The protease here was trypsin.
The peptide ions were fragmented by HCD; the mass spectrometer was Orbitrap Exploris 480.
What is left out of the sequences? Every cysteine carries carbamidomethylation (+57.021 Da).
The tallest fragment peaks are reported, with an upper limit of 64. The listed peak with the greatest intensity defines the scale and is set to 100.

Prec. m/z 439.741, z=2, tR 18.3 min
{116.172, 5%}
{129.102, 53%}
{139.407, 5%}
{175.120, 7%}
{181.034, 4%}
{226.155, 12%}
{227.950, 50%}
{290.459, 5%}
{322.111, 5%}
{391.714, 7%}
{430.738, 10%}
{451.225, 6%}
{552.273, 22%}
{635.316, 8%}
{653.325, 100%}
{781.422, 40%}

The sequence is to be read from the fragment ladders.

A precursor at m/z 439.741 with charge 2+ means a neutral mass of 877.467 Da.

y ladder (C-terminus first), start = water + proton (19.018):
y1 175.120: +156.102 = R
y3 451.225: +276.105 = a gap consistent with E + F
y4 552.273: +101.048 = T
y5 653.325: +101.052 = T
y6 781.422: +128.097 = K
From the end of the y ladder to the whole peptide (MH+): 97.05 = P

So far the sequence reads PKTT<gap 276.105>R, with masses in place of the unread parts.

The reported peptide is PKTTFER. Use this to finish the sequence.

- FE: calculated 276.111, observed 276.105
Whole peptide: calculated 877.466 Da, measured 877.467.

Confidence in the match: 0.99
Matched peaks: {"y5": 653.33, "y6": 781.42, "y4": 552.27, "b2": 226.16, "precursor-H2O++": 430.74, "y5-H2O": 635.32, "y1": 175.12, "y3": 451.23}